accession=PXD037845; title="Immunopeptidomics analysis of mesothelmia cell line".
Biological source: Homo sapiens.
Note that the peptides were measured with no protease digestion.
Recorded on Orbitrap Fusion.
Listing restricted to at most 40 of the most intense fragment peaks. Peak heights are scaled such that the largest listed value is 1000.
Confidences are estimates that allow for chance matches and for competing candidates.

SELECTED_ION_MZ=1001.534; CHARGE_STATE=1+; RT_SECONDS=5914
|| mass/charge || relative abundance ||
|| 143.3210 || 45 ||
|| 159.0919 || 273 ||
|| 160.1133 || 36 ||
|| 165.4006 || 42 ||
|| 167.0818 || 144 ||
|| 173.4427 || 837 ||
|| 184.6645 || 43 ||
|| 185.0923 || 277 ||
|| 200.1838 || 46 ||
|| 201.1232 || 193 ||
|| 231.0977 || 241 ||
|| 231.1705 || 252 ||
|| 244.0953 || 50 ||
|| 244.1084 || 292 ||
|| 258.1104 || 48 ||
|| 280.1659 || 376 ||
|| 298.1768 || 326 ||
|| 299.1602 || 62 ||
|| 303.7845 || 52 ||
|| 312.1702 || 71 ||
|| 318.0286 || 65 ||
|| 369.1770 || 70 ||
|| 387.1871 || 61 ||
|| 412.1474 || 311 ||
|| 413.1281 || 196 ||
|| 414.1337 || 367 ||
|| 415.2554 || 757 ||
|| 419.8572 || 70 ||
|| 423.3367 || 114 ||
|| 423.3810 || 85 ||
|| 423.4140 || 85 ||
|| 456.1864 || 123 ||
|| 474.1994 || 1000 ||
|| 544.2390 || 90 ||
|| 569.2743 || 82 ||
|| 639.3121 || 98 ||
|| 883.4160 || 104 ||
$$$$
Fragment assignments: 159.09 immonium W; 231.10 b2; 231.17 y2; 280.17 LPS-H2O internal; 298.18 LPS internal; 415.26 y4; 456.19 b4-H2O; 474.20 b4; 569.27 b5-H2O
ID: TEWGLPSIV
Confidence: 75%
Not ruled out: TEWGLPSLV (prob. 20%)
The sequence fits with Ile and with Leu.
Neutral mass: 1000.527 Da